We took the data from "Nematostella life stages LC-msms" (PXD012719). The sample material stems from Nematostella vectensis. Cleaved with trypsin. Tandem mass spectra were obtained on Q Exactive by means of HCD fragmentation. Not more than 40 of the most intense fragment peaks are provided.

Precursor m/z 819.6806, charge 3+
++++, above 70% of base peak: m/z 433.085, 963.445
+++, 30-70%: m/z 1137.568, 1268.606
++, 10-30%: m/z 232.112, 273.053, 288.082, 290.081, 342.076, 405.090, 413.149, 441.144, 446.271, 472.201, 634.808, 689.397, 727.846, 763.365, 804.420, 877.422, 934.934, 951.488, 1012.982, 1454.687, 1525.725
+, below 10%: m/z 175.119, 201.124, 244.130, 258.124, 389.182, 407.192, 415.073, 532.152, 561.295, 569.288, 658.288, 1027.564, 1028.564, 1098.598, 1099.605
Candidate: C[+39.9949]EC[+57.0215]VGDDIAWMWFDKDGTLR (leaning, 75%)
Precursor neutral mass: 2456.020 Da
Matched peaks: 175.12 y1, 244.13 internal-DK, 258.12 internal-AW, 273.05 b2, 288.08 internal-GDD, 290.08 internal-EC[+57.0215], 405.09 a3, 415.07 b3-H2O, 433.09 b3, 446.27 y4, 532.15 b4, 561.30 y5, 569.29 y9²⁺, 634.81 y10²⁺, 689.40 y6, 727.85 y11²⁺, 763.37 y12²⁺, 804.42 y7, 877.42 y14²⁺, 934.93 y15²⁺, 951.49 y8, 963.45 y16²⁺, 1012.98 y17²⁺, 1137.57 y9, 1268.61 y10, 1454.69 y11, 1525.73 y12